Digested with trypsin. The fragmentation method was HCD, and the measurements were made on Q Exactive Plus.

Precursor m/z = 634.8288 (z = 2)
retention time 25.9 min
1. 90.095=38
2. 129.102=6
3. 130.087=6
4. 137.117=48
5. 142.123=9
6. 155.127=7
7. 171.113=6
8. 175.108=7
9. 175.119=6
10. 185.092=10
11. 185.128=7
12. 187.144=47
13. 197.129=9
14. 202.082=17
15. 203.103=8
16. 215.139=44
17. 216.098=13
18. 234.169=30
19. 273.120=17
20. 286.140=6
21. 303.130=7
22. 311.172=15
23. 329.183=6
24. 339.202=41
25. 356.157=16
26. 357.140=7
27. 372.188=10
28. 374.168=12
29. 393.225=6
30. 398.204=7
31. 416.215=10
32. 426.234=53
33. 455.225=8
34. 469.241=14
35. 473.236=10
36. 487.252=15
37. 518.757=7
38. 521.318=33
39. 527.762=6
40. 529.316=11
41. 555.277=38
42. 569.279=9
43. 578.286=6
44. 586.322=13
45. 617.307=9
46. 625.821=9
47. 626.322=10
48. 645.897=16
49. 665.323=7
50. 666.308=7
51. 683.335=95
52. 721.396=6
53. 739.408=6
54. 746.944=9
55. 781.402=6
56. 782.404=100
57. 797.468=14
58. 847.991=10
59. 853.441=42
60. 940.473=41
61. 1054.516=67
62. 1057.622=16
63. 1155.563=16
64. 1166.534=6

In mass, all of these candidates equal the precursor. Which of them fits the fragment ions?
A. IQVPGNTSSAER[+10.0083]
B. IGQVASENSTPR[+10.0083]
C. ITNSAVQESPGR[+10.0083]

Which one? C, ITNSAVQESPGR[+10.0083].

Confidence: 99%
Fragment annotation: 782.404 (y7); 683.335 (y6); 1054.516 (y10); 426.234 (y4); 187.144 (a2); 215.139 (b2); 853.441 (y8); 940.473 (y9); 339.202 (y3); 555.277 (y5); 273.120 (internal-NSA); 202.082 (internal-NS); 1155.563 (y11); 311.172 (b3-H2O); 487.252 (b5); 469.241 (b5-H2O); 216.098 (internal-TN); 586.322 (b6); 374.168 (internal-TNSA); 185.092 (internal-SP); 626.322 (precursor-H2O++ isotope); 372.188 (internal-NSAV); 416.215 (b4); 625.821 (precursor-H2O++); 569.279 (y11-H2O++); 197.129 (b2-H2O); 398.204 (b4-H2O); 303.130 (internal-TNS); 665.323 (y6-H2O); 666.308 (y6-NH3); 518.757 (y10-H2O++); 185.128 (y1); 329.183 (b3); 171.113 (internal-AV); 578.286 (y11++); 527.762 (y10++)